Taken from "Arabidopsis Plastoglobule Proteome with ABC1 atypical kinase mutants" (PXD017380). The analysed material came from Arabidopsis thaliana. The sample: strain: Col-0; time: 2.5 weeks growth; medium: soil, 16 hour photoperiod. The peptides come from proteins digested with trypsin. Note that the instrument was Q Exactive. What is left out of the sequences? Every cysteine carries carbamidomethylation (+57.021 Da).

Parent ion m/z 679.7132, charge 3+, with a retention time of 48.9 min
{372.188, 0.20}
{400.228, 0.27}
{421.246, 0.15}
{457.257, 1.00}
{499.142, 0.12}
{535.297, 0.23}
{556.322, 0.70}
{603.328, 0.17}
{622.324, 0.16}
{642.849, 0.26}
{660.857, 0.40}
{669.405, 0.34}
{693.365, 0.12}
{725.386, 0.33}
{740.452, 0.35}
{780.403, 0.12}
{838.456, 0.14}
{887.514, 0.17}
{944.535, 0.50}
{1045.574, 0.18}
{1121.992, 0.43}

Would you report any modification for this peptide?
Yes, as follows: cyclisation to pyroglutamate on the N-terminus.

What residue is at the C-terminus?
R (arginine).

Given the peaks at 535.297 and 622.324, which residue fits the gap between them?
gap=87.027; residue=serine (S); residue mass=87.032

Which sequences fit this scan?
  [-17.0265]-QPIVNSAVSLTGFALVGGPAR - confident

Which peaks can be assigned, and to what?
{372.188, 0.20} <internal VNSA>
{400.228, 0.27} <y4>
{421.246, 0.15} <b4>
{457.257, 1.00} <y5>
{499.142, 0.12} <none>
{535.297, 0.23} <b5>
{556.322, 0.70} <y6>
{603.328, 0.17} <none>
{622.324, 0.16} <b6>
{642.849, 0.26} <none>
{660.857, 0.40} <none>
{669.405, 0.34} <y7>
{693.365, 0.12} <b7>
{725.386, 0.33} <none>
{740.452, 0.35} <y8>
{780.403, 0.12} <none>
{838.456, 0.14} <none>
{887.514, 0.17} <y9>
{944.535, 0.50} <y10>
{1045.574, 0.18} <y11>
{1121.992, 0.43} <none>

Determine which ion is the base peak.
At m/z 457.257: y5, corresponding to the last 5 residues (GGPAR), charge 1+.

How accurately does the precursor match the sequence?
Error +6.0 ppm vs. calculated m/z 679.7091.

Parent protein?
Magnesium-chelatase subunit ChlH, chloroplastic (CHLH, Q9FNB0), residues 380 to 400; number of other genes with the same peptide: 1.

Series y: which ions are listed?
y4, y5, y6, y7, y8, y9, y10 and y11.